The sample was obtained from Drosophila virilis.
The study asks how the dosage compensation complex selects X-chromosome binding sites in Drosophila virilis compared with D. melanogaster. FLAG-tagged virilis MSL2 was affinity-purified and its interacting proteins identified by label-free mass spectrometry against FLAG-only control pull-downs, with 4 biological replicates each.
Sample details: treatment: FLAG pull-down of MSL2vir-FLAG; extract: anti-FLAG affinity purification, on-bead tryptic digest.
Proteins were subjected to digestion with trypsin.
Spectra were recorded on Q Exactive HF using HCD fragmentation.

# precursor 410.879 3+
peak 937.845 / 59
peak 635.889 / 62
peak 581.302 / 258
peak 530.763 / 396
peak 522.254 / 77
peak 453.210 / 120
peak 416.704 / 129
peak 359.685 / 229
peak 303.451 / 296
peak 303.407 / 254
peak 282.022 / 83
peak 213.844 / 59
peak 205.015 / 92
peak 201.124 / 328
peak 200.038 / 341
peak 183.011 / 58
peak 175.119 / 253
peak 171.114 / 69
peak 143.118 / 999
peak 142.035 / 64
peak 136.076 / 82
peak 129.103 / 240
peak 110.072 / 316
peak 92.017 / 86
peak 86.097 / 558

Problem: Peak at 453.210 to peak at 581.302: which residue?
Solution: Gap 128.092: lysine (K), residue mass 128.095.

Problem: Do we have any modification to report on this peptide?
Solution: Modifications to report: none.

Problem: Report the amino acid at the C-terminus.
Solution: Arginine [R].

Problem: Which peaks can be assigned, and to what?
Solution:
143.118: a2
86.097: immonium L/I
530.763: y8²⁺
110.072: immonium H
581.302: y4
175.119: y1
359.685: y5²⁺
416.704: y6²⁺
453.210: y3
136.076: immonium Y
522.254: y8-NH3²⁺
171.114: b2

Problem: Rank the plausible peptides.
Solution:
1. GIDINHKYDR - high, 99%

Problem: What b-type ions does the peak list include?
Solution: b2.

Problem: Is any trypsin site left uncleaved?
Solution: The sequence shows 1: after K7.

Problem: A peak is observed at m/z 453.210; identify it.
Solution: For m/z 453.210, the assignment is y3: the last 3 residues (YDR), charge 1+.